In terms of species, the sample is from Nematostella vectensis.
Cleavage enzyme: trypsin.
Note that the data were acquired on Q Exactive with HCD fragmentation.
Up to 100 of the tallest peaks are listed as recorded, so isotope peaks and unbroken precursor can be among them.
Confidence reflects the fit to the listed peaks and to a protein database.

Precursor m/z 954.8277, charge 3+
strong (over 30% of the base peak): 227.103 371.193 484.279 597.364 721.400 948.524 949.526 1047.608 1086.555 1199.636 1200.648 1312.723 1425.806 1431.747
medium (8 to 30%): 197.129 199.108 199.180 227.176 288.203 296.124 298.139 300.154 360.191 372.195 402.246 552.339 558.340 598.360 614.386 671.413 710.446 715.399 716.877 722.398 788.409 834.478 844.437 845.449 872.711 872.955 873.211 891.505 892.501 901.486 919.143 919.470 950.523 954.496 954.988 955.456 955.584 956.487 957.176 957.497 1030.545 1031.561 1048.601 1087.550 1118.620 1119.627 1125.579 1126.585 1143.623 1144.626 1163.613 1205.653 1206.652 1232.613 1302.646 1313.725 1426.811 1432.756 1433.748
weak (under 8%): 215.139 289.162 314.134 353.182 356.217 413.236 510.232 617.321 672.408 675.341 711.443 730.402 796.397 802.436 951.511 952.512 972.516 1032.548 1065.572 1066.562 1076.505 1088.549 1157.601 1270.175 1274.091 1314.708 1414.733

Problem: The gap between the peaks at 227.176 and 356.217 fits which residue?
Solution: A residue mass of 129.043, that of glutamate (E), matches the observed gap of 129.041.

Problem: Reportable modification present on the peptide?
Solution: Yes. What should be reported: carbamidomethylation on C12.

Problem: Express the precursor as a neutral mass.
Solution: With 1.00728 as the proton mass, (m/z − 1.00728) × 3 = 2861.461 Da.

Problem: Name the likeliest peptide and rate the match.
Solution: LLEPVYSVEIQC(cam)PESAVGGIYGVLNR 0.99

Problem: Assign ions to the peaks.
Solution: 199.180 a_2, 227.176 b_2, 289.162 y_2, 296.124 internal PES-H2O, 314.134 internal PES, 353.182 internal EIQ-H2O, 356.217 b_3, 360.191 internal PVY, 371.193 internal EIQ, 372.195 internal EIQ isotope, 402.246 y_3, 484.279 y_4-NH3, 552.339 b_5, 558.340 y_5, 715.399 b_6, 721.400 y_6, 722.398 y_6 isotope, 796.397 y_15^2+, 802.436 b_7, 834.478 y_7, 891.505 y_8, 892.501 y_8 isotope, 901.486 b_8, 948.524 y_9, 949.526 y_9 isotope, 950.523 y_9 2nd isotope, 1030.545 b_9, 1047.608 y_10, 1118.620 y_11, 1119.627 y_11 isotope, 1143.623 b_10, 1144.626 b_10 isotope, 1205.653 y_12, 1206.652 y_12 isotope, 1414.733 y_14-NH3, 1431.747 y_14, 1432.756 y_14 isotope, 1433.748 y_14 2nd isotope

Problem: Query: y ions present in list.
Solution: y2, y3, y5, y6, y7, y8, y9, y10, y11, y12, y14 and y15.